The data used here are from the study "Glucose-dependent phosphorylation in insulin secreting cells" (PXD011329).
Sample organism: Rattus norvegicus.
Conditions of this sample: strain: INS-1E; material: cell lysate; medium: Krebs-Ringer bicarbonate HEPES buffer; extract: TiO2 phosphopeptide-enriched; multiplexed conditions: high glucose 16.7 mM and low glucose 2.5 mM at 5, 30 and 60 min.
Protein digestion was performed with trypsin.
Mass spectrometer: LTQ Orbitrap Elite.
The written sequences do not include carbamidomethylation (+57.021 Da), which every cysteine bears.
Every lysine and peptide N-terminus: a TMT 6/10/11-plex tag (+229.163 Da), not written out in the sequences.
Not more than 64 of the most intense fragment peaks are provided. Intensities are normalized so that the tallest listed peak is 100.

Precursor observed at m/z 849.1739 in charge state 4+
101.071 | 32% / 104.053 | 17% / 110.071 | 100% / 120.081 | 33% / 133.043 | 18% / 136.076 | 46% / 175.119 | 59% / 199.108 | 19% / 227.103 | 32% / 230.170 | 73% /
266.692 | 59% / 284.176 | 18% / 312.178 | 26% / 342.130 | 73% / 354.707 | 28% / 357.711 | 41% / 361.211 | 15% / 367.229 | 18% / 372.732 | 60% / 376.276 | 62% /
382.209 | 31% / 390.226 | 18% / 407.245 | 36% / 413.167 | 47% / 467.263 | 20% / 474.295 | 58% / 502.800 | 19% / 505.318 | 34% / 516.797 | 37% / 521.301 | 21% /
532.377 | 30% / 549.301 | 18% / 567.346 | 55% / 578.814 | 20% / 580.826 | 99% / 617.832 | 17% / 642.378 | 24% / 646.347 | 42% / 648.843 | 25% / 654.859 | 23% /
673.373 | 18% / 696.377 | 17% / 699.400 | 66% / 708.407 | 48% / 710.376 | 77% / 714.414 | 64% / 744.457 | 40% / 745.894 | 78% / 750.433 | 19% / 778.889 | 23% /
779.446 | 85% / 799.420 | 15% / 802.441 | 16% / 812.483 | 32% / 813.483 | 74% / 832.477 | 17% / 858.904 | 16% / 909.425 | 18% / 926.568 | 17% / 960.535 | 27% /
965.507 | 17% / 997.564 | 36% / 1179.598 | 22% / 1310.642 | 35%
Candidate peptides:
- HTVFVLDDGTVYTCGCNDLGQLGHEK: very strong, 99%
Calculated mass: 3392.6535 Da; Explained intensity: 42%; Bonds covered: 16 of 25
Fragment ions: y1+ 376.276 | y2+ 505.318 | y3+ 642.378 | y4+ 699.400 | y5+ 812.483 | y7+ 997.564 | y12++ 778.889 | y13++ 858.904 | y14++ 909.425 | b1+ 367.229 | b3+ 567.346 | b3++ 284.176 | b4+ 714.414 | b4++ 357.711 | b5+ 813.483 | b5++ 407.245 | b6+ 926.568 | b7++ 521.301 | b8++ 578.814 | b10-H2O++ 648.843 | imm Q 101.071 | imm H 110.071 | imm F 120.081 | imm C(cam) 133.043 | imm Y 136.076 | cleaved tag 230.170